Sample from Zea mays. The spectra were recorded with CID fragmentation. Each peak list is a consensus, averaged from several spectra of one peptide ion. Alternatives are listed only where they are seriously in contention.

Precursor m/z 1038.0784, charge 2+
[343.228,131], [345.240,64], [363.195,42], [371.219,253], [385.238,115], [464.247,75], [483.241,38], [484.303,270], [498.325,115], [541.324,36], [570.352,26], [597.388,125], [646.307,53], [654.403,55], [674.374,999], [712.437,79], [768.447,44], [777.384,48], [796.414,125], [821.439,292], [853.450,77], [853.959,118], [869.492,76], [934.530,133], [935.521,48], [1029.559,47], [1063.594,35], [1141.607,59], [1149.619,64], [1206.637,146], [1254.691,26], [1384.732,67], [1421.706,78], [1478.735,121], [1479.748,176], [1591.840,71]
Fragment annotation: 363.195 [y3]; 464.247 [y4]; 674.374 [y6]; 821.439 [y7]; 934.530 [y8]; 1149.619 [y10]; 1206.637 [y11]; 1421.706 [y14]; 1478.735 [y15]; 1591.840 [y16]; 796.414 [y16^2]; 371.219 [b4]; 484.303 [b5]; 597.388 [b6]; 654.403 [b7]; 768.447 [b9]; 869.492 [b10]; 1141.607 [b13]; 1254.691 [b14]; 1384.732 [b15-17]; 343.228 [a4]; 1029.559 [precursor-17^2]; 385.238 [internal SAII]; 935.521 [y8 iso1]; 1479.748 [y15 iso1]
First choice: VSAIILGGGTGSQLFPLTSTR [99%]
Elemental formula: C92H155N25O29
Calculated monoisotopic mass: 2074.1423 Da
Matched intensity: 84%
Order taken from the database: V1-I4, S12-Q13, P16-L17, S19-R21